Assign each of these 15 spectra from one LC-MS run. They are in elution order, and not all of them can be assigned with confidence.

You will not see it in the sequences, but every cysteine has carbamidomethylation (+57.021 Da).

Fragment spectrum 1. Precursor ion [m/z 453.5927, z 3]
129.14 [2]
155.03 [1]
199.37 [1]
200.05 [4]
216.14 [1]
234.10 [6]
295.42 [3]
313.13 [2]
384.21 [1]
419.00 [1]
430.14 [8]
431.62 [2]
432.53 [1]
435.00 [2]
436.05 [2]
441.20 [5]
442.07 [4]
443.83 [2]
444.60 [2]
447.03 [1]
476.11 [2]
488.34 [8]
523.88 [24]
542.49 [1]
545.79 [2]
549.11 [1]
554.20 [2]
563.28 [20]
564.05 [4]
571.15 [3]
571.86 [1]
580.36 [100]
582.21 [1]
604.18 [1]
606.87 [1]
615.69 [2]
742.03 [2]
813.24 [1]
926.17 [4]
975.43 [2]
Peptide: AKLAAGNEKLESK - near certain, 99%
Bond coverage: 5 of 12 | Order not fixed by the main ion series: A5-E11, S12-K13
Peak annotations:
- 129.14: y1-H2O
- 200.05: b2
- 234.10: y2
- 313.13: b3
- 430.14: y12+++
- 443.83: y8-H2O++
- 488.34: y9++
- 523.88: y10++
- 563.28: b11++
- 571.15: y11-H2O++
- 580.36: y11++
- 975.43: y9

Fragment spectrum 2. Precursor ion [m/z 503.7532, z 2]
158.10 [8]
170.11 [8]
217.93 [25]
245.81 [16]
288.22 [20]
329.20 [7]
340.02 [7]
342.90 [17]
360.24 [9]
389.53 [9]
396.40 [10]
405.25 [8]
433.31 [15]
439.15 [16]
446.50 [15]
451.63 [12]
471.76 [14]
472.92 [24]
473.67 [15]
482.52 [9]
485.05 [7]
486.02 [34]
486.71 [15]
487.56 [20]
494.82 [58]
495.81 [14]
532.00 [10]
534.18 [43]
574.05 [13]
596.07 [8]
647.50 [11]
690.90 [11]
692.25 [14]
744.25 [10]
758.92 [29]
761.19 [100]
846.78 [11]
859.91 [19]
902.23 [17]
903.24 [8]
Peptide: NMNLTGQTK - near certain, 99%
Bond coverage: 4 of 8 | Order not fixed by the main ion series: N3-L4, G6-K9
Peak annotations:
- 217.93: a2
- 245.81: b2
- 342.90: b3-NH3
- 446.50: y8++
- 472.92: b4
- 494.82: p-H2O++
- 534.18: y5
- 574.05: b5
- 744.25: y7-NH3
- 761.19: y7

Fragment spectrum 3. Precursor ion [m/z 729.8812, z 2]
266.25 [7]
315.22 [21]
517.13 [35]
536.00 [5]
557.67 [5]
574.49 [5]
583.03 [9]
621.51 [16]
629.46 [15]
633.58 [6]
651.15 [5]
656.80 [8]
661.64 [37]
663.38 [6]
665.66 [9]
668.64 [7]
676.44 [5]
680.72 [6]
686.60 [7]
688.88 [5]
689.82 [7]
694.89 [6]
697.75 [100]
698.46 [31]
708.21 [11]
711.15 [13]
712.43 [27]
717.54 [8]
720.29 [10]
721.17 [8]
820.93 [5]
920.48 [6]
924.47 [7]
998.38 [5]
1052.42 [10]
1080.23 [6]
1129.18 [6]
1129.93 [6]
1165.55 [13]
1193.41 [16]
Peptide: HKICNSALQLM(ox)K - near certain, 99%
Bond coverage: 7 of 11 | Order not fixed by the main ion series: I3-C4, N5-L8
Peak annotations:
- 266.25: b2
- 517.13: y4-H2O
- 656.80: b11++
- 661.64: y11++
- 920.48: y8
- 924.47: b8
- 1052.42: b9
- 1165.55: b10
- 1193.41: y10

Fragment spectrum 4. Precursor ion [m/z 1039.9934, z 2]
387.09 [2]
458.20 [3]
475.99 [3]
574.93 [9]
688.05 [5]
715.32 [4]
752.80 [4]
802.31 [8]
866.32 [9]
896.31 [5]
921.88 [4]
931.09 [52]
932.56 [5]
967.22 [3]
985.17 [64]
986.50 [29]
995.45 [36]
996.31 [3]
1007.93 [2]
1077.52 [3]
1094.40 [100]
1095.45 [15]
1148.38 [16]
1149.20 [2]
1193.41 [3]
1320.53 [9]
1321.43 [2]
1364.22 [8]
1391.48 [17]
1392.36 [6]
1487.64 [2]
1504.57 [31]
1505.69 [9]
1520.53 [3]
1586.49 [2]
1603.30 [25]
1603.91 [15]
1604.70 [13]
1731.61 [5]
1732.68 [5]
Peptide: CADIVRSEYPEALVQEEA - near certain, 99%
Bond coverage: 11 of 17 | Order not fixed by the main ion series: C1-V5, P10-E11
Peak annotations:
- 458.20: y4-H2O
- 475.99: y4
- 574.93: y5
- 688.05: y6
- 715.32: b6
- 802.31: b7
- 866.32: b15++
- 931.09: b8
- 967.22: y9-H2O
- 985.17: y9
- 986.50: b17-H2O++
- 995.45: b17++
- 1094.40: b9
- 1095.45: b9 M+1
- 1148.38: y10
- 1149.20: y10 M+1
- 1320.53: b11
- 1321.43: b11 M+1
- 1364.22: y12
- 1391.48: b12
- 1392.36: b12 M+1
- 1487.64: b13-NH3
- 1504.57: b13
- 1505.69: b13 M+1
- 1520.53: y13
- 1586.49: b14-NH3
- 1603.30: b14
- 1731.61: b15

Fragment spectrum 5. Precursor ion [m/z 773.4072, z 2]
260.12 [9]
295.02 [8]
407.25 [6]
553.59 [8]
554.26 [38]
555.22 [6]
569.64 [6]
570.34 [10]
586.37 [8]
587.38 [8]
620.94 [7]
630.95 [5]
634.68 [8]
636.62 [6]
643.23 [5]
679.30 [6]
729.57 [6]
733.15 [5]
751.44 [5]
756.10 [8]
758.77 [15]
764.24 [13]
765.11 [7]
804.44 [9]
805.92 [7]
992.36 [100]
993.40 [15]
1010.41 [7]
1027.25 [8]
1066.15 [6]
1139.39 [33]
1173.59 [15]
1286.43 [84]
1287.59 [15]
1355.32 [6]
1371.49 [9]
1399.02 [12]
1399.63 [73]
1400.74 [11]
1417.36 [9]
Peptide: STALYNRADFFIK - near certain, 99%
Bond coverage: 6 of 12 | Order not fixed by the main ion series: S1-T2, A3-L4, N6-D9, F11-I12
Peak annotations:
- 260.12: y2 or b3
- 407.25: y3
- 554.26: y4
- 555.22: y4 M+1
- 570.34: b10++
- 587.38: y9++
- 679.30: y11++
- 764.24: p-H2O++
- 992.36: b9
- 993.40: b9 M+1
- 1010.41: y8
- 1139.39: b10
- 1173.59: y9
- 1286.43: y10 or b11
- 1399.63: b12
- 1400.74: b12 M+1

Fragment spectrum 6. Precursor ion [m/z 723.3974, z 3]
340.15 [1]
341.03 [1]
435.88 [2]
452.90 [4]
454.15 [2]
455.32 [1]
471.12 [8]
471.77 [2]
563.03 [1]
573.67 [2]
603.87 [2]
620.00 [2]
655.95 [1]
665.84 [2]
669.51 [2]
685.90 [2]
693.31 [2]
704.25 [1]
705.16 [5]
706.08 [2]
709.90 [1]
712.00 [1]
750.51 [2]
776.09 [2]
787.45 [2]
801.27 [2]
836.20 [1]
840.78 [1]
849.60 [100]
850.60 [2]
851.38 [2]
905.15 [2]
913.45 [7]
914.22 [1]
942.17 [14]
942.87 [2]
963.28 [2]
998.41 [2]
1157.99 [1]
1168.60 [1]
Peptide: GDLGQPTGGFPERLQEIILK - very likely, 90%
Bond coverage: 4 of 19 | Order not fixed by the main ion series: G1-D2, G4-Q5, T7-K20
Peak annotations:
- 471.12: b5
- 801.27: y14++
- 849.60: y15++
- 942.17: y17++
- 998.41: y18++

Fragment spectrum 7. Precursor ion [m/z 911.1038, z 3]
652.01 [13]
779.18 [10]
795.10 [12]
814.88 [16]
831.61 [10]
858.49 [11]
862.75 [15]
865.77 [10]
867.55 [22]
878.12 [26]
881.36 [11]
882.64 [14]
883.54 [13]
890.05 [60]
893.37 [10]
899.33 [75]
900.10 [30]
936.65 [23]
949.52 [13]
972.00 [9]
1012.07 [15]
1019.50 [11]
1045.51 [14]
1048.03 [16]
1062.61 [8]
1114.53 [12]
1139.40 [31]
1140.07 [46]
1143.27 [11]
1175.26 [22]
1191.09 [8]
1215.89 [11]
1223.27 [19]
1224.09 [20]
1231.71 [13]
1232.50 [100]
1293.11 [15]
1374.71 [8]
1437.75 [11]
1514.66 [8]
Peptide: MHNASTM(ox)AGMAFANAFLGISHSIAHK - likely, 80%; else MHNASTMAGM(ox)AFANAFLGISHSIAHK - long shot, 5%; else other - long shot, 15%
The fragments leave the site open.
Peak annotations for the leading candidate:
- 779.18: y7
- 867.55: y25+++
- 936.65: y18++
- 949.52: y9
- 972.00: y19++
- 1045.51: y20++ or y10-NH3
- 1062.61: y10
- 1139.40: y22++
- 1175.26: y23++
- 1223.27: y24-H2O++
- 1232.50: y24++
- 1293.11: b25++

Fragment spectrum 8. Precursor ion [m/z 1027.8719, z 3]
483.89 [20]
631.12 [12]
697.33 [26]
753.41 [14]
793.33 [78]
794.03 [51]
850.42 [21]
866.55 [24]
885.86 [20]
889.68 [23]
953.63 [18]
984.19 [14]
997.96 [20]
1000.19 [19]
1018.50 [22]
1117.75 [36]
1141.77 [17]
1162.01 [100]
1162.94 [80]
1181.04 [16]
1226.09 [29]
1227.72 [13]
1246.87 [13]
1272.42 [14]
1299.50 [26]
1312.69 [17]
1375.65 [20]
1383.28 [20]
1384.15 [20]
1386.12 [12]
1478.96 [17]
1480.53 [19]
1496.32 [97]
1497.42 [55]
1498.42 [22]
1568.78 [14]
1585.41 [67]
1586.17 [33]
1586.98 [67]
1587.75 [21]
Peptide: (pyro)-QLMQFKPNVQDAIPIEEVESAESIVKR - very likely, 90%
Bond coverage: 10 of 26 | Order not fixed by the main ion series: Q1-Q4, P7-D11, P14-I15, S20-R27
Peak annotations:
- 631.12: b5
- 793.33: y14++
- 850.42: y15++
- 885.86: y16++
- 889.68: y8
- 997.96: y18-H2O++
- 1018.50: y9
- 1117.75: y10
- 1162.01: y21++
- 1226.09: y22++
- 1299.50: y23++
- 1312.69: b11
- 1375.65: y12
- 1568.78: y14-NH3

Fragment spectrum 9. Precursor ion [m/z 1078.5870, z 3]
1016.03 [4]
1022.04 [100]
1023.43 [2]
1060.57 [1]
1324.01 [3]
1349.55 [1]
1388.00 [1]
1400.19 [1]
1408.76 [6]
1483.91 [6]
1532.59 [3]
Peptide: AVPPATGIVHQVNIEYLASVVTEKAIDENR - toss-up, 60%; else other - toss-up, 40%
Peak annotations:
- 1016.03: y28-H2O+++
- 1408.76: b27++
- 1483.91: y27++
- 1532.59: y28++

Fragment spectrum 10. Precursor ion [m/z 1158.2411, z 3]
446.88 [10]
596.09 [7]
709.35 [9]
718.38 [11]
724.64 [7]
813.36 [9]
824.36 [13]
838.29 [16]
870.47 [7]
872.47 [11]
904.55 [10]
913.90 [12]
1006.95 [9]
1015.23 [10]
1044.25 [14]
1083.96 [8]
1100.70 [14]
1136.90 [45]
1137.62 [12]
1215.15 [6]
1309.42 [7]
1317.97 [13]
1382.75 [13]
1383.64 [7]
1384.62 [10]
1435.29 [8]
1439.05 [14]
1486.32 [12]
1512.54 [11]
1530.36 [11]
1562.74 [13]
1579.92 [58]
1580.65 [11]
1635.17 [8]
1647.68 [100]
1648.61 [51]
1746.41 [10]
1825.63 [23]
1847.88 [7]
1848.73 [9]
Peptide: KADPAILEPMM(ox)AVEITVPDDYLGDVMGHVSSR - toss-up, 50%; else KADPAILEPM(ox)MAVEITVPDDYLGDVMGHVSSR - toss-up, 40%
The fragments leave the site open.
Peak annotations for the leading candidate:
- 596.09: b6
- 709.35: b7
- 718.38: y13++
- 813.36: b15++
- 824.36: y15++
- 838.29: b8
- 872.47: y8
- 904.55: b17-H2O++
- 913.90: b17++
- 1044.25: y10
- 1215.15: b22++
- 1317.97: y24++
- 1382.75: y25++
- 1435.29: y13
- 1439.05: y26++
- 1512.54: b14
- 1562.74: b29++
- 1579.92: y29++
- 1647.68: y15
- 1648.61: y15 M+1
- 1746.41: y16
- 1825.63: b17
- 1847.88: y17
- 1848.73: y17 M+1

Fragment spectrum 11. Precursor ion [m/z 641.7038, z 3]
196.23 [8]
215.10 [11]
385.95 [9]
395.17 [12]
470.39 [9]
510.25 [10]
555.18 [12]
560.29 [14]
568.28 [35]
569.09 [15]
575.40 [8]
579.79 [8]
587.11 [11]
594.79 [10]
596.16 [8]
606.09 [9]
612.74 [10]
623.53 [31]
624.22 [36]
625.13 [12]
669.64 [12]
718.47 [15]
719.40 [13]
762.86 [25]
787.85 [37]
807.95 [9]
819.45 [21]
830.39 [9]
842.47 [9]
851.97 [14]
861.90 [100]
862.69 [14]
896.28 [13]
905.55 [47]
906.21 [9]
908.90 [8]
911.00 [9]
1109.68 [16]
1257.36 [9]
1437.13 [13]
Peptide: LSGTQVIDAAHILSLIGSK - very likely, 90%
Bond coverage: 6 of 18 | Order not fixed by the main ion series: G3-V6, A9-H11, I12-K19
Peak annotations:
- 555.18: y11++
- 568.28: b6-H2O
- 569.09: b6-H2O M+1
- 575.40: y17+++
- 594.79: b12-H2O++
- 612.74: y12++
- 669.64: y13++
- 807.95: b16-H2O++
- 830.39: y8
- 861.90: y17++
- 905.55: y18++
- 1109.68: y11

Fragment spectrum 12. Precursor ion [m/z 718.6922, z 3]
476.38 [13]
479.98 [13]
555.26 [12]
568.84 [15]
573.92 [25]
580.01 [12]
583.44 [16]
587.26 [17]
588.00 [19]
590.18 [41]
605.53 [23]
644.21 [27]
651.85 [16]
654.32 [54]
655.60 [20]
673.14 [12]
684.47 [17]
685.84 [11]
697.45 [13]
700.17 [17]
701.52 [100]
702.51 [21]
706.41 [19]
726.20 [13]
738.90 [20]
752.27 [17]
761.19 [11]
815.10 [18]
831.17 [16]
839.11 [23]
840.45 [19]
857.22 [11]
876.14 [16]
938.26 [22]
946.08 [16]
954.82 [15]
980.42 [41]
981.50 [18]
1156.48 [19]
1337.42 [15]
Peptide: NKQLAM(ox)LDMILDFETEAR - likely, 75%; else NKQLAMLDM(ox)ILDFETEAR - long shot, 20%
The fragments leave the site open.
Peak annotations for the leading candidate:
- 476.38: y4
- 555.26: b5
- 587.26: y5-H2O
- 588.00: b10++
- 644.21: b11++
- 701.52: b12++
- 752.27: y6
- 946.08: b16-H2O++
- 954.82: b16++
- 980.42: y8
- 981.50: y8 M+1

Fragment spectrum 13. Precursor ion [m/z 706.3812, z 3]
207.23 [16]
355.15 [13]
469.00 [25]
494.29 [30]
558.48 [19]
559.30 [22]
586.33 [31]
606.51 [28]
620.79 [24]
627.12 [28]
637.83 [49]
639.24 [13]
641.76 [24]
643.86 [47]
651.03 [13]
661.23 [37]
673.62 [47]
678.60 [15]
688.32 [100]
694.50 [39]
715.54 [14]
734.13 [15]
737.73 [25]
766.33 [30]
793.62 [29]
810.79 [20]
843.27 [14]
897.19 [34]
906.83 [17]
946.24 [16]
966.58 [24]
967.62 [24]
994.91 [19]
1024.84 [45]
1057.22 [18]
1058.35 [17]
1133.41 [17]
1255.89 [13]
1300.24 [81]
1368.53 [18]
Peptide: AIQALFAQLNTELESNVQK - very likely, 90%
Bond coverage: 6 of 18 | Order not fixed by the main ion series: A1-L5, L9-T11, L13-K19
Peak annotations:
- 586.33: b11++
- 637.83: y11++
- 641.76: b12-H2O++
- 651.03: b12++
- 715.54: b7
- 737.73: y13++
- 810.79: y14++
- 843.27: b8
- 946.24: y8

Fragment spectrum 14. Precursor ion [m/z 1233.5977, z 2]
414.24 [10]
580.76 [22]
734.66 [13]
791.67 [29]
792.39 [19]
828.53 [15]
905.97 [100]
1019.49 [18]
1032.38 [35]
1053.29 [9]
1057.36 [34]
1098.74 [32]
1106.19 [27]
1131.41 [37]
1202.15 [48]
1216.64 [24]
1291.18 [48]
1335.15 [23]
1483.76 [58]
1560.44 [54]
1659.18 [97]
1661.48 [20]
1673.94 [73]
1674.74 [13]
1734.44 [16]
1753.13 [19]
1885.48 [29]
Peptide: AYEEALELLVNDSLNPDYQNR - very likely, 90%
Bond coverage: 6 of 20 | Order not fixed by the main ion series: A1-L9, N11-D12, P16-R21
Peak annotations:
- 792.39: y6
- 905.97: y7
- 1019.49: y8
- 1032.38: b9
- 1106.19: y9
- 1131.41: b10
- 1335.15: y11
- 1560.44: b14

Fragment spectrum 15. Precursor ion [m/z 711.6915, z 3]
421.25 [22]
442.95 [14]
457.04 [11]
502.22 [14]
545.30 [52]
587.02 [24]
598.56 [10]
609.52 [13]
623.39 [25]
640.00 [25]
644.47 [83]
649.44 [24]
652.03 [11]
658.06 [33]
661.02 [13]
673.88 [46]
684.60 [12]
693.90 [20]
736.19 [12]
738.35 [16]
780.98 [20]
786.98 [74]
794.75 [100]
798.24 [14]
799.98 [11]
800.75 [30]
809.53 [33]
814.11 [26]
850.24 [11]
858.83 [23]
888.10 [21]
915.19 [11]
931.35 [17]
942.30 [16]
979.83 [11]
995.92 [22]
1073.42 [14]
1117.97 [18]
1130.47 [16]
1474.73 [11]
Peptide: AAEMIAAETPFDEIVGAIER - very likely, 90%
Bond coverage: 12 of 19 | Order not fixed by the main ion series: M4-I5, P10-I14, G16-A17
Peak annotations:
- 545.30: y5
- 587.02: b6
- 623.39: y11++
- 640.00: b7-H2O
- 644.47: y6
- 658.06: b7
- 673.88: y12++
- 736.19: b14-H2O++
- 738.35: y13++
- 786.98: b8
- 794.75: b15++
- 809.53: y15++
- 814.11: b16-H2O++
- 858.83: b17++
- 888.10: b9
- 915.19: b18++
- 931.35: y17++
- 979.83: b19++
- 995.92: y18++

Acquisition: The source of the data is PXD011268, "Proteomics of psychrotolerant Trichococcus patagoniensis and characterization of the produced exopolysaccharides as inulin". Species of origin: Trichococcus patagoniensis. The study examines cold adaptation in the psychrotolerant bacterium Trichococcus patagoniensis, which grows best at 30 °C but can grow below 0 °C and produces exopolysaccharide in the cold. Proteomes of cells grown at 0 °C and 30 °C were compared in quadruplicate cultures. Each sample was split into 4 gel slices, and the exopolysaccharide was characterised. Digested with trypsin. Instrument used: LTQ Orbitrap. Fragmentation used: CID. Fragment m/z values are accurate only to about 0.5.